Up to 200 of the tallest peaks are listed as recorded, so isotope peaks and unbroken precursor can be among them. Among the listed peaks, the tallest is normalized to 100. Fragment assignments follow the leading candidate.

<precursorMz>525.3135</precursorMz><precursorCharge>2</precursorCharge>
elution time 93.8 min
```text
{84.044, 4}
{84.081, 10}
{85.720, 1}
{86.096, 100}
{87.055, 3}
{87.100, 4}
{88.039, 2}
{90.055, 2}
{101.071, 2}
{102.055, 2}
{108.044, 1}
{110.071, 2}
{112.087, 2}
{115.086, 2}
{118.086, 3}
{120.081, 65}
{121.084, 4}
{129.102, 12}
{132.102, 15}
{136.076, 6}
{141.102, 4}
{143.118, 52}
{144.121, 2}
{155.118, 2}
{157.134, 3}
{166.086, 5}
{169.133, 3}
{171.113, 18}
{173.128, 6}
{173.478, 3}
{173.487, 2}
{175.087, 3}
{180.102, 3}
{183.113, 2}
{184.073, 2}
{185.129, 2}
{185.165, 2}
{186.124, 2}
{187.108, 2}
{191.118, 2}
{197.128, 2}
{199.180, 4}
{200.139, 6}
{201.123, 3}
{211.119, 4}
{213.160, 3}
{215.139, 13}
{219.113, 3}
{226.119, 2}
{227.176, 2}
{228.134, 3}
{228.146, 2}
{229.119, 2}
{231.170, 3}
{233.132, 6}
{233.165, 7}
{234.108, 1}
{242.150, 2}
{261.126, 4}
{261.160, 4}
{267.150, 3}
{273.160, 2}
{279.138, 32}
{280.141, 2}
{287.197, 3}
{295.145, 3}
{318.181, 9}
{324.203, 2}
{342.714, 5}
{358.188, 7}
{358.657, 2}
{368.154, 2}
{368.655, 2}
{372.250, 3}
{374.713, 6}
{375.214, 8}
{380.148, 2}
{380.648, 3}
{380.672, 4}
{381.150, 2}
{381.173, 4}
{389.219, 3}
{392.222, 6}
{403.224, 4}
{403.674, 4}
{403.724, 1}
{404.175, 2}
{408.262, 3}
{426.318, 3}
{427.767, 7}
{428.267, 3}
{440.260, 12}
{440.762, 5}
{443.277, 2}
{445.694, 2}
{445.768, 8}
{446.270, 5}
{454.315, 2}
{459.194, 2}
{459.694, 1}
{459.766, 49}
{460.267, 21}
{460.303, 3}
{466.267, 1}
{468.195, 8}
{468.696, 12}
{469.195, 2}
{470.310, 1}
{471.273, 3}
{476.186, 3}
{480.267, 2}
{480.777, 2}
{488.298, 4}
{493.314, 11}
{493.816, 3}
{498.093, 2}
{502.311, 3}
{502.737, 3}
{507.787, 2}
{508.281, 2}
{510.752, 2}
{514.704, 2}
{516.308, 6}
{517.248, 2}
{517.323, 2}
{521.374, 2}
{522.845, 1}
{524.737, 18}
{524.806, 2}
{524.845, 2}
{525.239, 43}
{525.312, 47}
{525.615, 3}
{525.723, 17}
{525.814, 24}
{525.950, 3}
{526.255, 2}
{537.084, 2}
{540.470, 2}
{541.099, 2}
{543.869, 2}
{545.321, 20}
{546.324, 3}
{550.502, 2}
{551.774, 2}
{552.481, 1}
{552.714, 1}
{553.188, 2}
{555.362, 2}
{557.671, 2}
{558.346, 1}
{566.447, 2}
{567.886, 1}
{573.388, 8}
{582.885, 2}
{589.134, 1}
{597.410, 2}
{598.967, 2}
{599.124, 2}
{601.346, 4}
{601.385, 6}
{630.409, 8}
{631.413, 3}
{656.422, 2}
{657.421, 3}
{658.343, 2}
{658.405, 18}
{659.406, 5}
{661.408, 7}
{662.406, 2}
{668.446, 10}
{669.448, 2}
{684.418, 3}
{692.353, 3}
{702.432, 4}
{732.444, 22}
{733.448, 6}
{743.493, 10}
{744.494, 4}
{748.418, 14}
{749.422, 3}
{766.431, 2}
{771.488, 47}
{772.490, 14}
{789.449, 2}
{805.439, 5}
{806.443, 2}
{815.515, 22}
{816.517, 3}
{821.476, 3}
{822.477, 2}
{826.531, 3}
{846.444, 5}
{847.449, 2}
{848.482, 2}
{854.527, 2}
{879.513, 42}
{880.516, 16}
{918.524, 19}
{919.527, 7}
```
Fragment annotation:
86.096  imm L/I
120.081  imm F
143.118  a2+
459.766  b8++
525.312  p++
771.488  b7+
879.513  y7+
279.138  y2+
525.814  p++ 13C
815.515  y7-CH4SO+
732.444  y6+
460.267  b8++ 13C
545.321  b5+
918.524  b8+
171.113  b2+
658.405  b6+
880.516  y7+ 13C
132.102  y1+
772.490  b7+ 13C
215.139  y2-CH4SO+
440.260  y7++
493.314  p-CH4SO++
668.446  y6-CH4SO+
743.493  a7+
318.181  b3+
375.214  int FAR
630.409  a6+
919.527  b8+ 13C
233.165  int LF-CO
661.408  y5+
516.308  p-H2O++
392.222  y3+
733.448  y6+ 13C
440.762  y7++ 13C
659.406  b6+ 13C
121.084  imm F 13C
87.100  imm L/I 13C
199.180  int II-CO
261.160  int LF
488.298  int LFAR
261.126  y2-H2O+
744.494  a7+ 13C
816.517  y7-CH4SO+ 13C
546.324  b5+ 13C
389.219  b4+
408.262  y7-CH4SO++
631.413  a6+ 13C
493.816  p-CH4SO++ 13C
219.113  int FA
517.323  a5+
669.448  y6-CH4SO+ 13C
144.121  a2+ 13C
854.527  b8-CH4SO+
280.141  y2+ 13C
227.176  int II
191.118  int FA-CO
228.146  int AR
112.087  imm R-NH3
662.406  y5+ 13C
273.160  b5++
597.410  y5-CH4SO+
454.315  int ARII
Top hit: GLFARIIM[Oxidation]I (prob. 99%)
Monoisotopic mass: 1048.6103 Da | Precursor error: +2.0 ppm | Bond coverage: 7 of 8 | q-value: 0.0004 | Protein: Solute carrier family 25 member 3 (SLC25A3, Q00325) | Position in protein: 314-322 | Organism: Homo sapiens | Residues whose order the peaks leave open: G1-L2

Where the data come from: The analysed material came from Homo sapiens. The sample: run type: fraction series; strain: SK-N-MC expressing HLA-A*02:01; material: cells; health: Ewing sarcoma; treatment: interferon gamma; dose: 100 IU/mL; time: 24 h; extract: HLA class I peptides (bb7.2 immunoprecipitation); fraction: 8. The analysis was done without digesting the sample with a protease. Fragmentation: HCD; instrument: Orbitrap Fusion.